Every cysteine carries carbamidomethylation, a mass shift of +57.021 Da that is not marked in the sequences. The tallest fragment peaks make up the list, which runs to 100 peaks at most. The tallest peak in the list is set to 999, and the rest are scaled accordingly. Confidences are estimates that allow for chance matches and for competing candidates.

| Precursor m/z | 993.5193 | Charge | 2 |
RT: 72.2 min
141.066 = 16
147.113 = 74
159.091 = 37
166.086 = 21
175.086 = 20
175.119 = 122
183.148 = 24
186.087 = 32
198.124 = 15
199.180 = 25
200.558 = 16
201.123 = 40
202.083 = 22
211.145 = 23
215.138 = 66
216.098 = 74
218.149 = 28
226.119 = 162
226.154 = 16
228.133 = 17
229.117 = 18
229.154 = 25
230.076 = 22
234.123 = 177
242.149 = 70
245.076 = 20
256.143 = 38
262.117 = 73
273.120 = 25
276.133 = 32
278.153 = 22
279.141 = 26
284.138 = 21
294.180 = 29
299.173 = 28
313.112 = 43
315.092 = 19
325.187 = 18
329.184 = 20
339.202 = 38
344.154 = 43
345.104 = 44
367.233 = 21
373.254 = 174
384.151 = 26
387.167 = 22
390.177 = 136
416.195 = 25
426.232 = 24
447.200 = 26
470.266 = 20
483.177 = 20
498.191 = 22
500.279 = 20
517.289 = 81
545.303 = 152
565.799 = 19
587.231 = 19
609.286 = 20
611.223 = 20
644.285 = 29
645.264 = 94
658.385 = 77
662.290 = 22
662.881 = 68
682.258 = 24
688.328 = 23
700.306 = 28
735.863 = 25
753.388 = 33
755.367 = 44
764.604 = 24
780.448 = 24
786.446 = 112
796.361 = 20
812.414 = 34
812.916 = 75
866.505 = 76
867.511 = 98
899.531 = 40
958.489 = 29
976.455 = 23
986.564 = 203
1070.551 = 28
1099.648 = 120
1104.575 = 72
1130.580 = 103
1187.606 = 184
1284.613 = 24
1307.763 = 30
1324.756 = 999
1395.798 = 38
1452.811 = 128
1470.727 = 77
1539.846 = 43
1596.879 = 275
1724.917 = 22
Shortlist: {"NFQGSGAPQLSLQIGDVVR": "secure"}
Mods: none; Calculated mass: 1985.0330 Da; Explained intensity: 63%; Bond coverage: 14 of 18; Species: Homo sapiens; Observed mass: 1985.024 Da; Stretches of unproven order: N1-F2, P8-Q9, G15-D16
Interpreted peaks: {"175.119": "y1", "186.087": "internal-QG", "198.124": "internal-PQ-CO", "201.123": "internal-LS", "202.083": "internal-GSG", "216.098": "internal-SGA", "226.119": "internal-PQ", "234.123": "a2", "242.149": "internal-QL", "262.117": "b2", "273.120": "internal-QGS", "276.133": "internal-FQ", "299.173": "internal-QIG", "329.184": "internal-QLS", "339.202": "internal-PQL", "373.254": "y3", "390.177": "b3", "426.232": "internal-PQLS", "447.200": "b4", "470.266": "y4-H2O", "545.303": "y5", "644.285": "b7-H2O", "645.264": "b7-NH3", "658.385": "y6", "662.290": "b7", "662.881": "y12²⁺", "786.446": "y7", "899.531": "y8", "986.564": "y9", "1099.648": "y10", "1324.756": "y12", "1395.798": "y13", "1452.811": "y14", "1539.846": "y15", "1596.879": "y16", "1724.917": "y17"}

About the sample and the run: Sample origin: Homo sapiens. Recorded for this sample: clinical group: rheumatoid arthritis; material: CD14+ monocytes; treatment: tocilizumab; time: 4 months; method: LC-MS/MS Q Exactive. Fragmentation technique: HCD.